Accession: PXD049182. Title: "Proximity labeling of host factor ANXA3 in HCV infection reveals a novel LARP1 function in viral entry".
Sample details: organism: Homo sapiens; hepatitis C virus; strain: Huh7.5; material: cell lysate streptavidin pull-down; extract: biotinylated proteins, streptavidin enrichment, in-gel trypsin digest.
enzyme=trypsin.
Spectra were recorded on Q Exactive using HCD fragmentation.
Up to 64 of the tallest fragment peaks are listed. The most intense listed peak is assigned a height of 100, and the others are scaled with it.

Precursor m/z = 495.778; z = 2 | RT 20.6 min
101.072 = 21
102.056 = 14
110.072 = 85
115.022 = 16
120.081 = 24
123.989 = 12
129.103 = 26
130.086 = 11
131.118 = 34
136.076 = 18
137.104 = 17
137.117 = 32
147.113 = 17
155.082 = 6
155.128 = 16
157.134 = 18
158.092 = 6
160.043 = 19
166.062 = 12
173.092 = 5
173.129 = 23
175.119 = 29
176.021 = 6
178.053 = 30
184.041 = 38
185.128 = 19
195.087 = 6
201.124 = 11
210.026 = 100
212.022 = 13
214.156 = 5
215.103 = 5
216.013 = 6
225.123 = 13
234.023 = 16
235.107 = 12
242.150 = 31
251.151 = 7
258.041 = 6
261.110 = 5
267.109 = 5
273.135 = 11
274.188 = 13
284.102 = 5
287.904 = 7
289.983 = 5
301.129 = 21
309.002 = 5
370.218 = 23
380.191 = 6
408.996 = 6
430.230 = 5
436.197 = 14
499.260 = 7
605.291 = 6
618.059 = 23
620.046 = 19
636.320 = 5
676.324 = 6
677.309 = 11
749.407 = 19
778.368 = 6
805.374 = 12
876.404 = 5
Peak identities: 155.128 [y1]; 370.218 [y3]; 499.260 [y4]; 636.320 [y5]; 749.407 [y6]; 242.150 [b2]; 137.117 [y1-H2O]; 430.230 [y7-H2O++]; 225.123 [b2-NH3]; 214.156 [a2]; 380.191 [internal LHE]; 101.072 [imm(Q)]; 102.056 [imm(E)]; 110.072 [imm(H)]
Call: LQLHESQK(+8.01)
Reliability: fairly high
Formula: C36[13C]6H71N11[15N]2O14 | Monoisotopic mass: 989.5385 Da | Share of listed intensity explained: 27% | Cleavages seen: 5 of 7 | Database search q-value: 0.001 | Protein: Src substrate cortactin (CTTN, Q14247) | Order not fixed by the main ion series: L1-Q2, S6-Q7